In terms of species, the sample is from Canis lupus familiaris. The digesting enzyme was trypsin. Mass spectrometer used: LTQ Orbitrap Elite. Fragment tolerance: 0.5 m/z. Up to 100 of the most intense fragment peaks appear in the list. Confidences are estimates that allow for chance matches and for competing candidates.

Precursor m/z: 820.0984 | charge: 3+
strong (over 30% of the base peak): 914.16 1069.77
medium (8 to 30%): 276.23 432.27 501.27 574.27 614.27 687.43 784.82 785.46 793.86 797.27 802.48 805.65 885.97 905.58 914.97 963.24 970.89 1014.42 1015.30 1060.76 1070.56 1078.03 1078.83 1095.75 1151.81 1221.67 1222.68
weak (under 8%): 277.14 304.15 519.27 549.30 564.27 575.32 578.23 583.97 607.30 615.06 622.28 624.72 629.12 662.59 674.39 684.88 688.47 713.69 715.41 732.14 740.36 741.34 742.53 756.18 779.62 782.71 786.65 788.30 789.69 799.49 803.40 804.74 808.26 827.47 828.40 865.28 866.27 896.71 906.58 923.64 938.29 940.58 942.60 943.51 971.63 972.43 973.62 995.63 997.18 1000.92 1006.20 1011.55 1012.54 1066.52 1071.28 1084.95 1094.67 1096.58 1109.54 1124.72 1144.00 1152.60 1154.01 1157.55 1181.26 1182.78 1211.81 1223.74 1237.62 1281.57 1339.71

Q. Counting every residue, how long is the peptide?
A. 21 residues.

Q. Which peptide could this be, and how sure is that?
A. {"(cam)-VFQSLPHENKPLALSSYQTNK": "90%"}

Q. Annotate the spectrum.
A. 276.23 is a2, 304.15 is b2, 432.27 is b3, 519.27 is b4, 614.27 is b5-H2O, 740.36 is y6, 797.27 is y14 2+, 827.47 is y7, 914.16 is y16 2+, 940.58 is y8, 970.89 is y17 2+, 995.63 is b8, 1011.55 is y9, 1014.42 is y18 2+, 1078.03 is y19 2+, 1109.54 is b9, 1124.72 is y10, 1151.81 is y20 2+, 1221.67 is y11, 1222.68 is y11 iso1, 1237.62 is b10

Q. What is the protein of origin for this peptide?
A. Cystatin B (CSTB, A0A8C0PP51), residues 69 to 89.

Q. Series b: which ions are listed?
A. b2, b3, b4, b8, b9 and b10.

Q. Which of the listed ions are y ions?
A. y6, y7, y8, y9, y10, y11, y14, y16, y17, y18, y19 and y20.